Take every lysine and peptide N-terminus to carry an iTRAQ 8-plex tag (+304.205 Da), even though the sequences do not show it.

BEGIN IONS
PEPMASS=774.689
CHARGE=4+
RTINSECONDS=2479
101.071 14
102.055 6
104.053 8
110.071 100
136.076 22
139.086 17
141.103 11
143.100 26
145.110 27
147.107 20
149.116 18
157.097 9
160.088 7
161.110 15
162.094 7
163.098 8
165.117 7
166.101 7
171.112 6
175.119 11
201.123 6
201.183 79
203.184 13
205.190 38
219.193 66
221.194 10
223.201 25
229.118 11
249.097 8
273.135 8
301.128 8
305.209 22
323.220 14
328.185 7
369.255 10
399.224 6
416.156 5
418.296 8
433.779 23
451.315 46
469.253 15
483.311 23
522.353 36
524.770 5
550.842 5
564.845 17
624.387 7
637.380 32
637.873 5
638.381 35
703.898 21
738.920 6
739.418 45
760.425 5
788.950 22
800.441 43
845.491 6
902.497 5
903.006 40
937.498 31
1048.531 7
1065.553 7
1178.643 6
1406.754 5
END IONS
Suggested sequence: KEVYFMAVIDILQHYDAK
Match confidence: 99%
Next best: nothing close
Molecular formula: C123[13C]21H227N32[15N]3O37S | Calculated monoisotopic mass: 3094.7293 Da | Bonds covered: 17 of 17
Fragment assignments: Q immonium at 101.07; E immonium at 102.06; M immonium at 104.05; H immonium at 110.07; Y immonium at 136.08; internal AV at 171.11; internal EV-28 at 201.12; internal EV at 229.12; internal HY-28 at 273.14; internal HY at 301.13; whole tag at 305.21; internal VID at 328.19; b1(2+) at 369.26; internal AVID at 399.22; internal HYD at 416.16; b2(2+) at 433.78; y1 at 451.32; y5(2+) at 469.25; b3(2+) at 483.31; y2 at 522.35; y6-17(2+) at 524.77; b4(2+) at 564.85; y3 at 637.38; b5(2+) at 638.38; b6(2+) at 703.90; b7(2+) at 739.42; y10(2+) at 760.43; b8(2+) at 788.95; y4 at 800.44; b9(2+) at 845.49; b10(2+) at 903.01; y5 at 937.50; y6-17 at 1048.53; y6 at 1065.55; y7 at 1178.64; y9 at 1406.75

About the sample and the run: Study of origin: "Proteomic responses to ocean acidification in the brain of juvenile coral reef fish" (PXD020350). In terms of species, the sample is from Acanthochromis polyacanthus. The peptides result from digestion with trypsin. Instrument of acquisition: Q Exactive HF.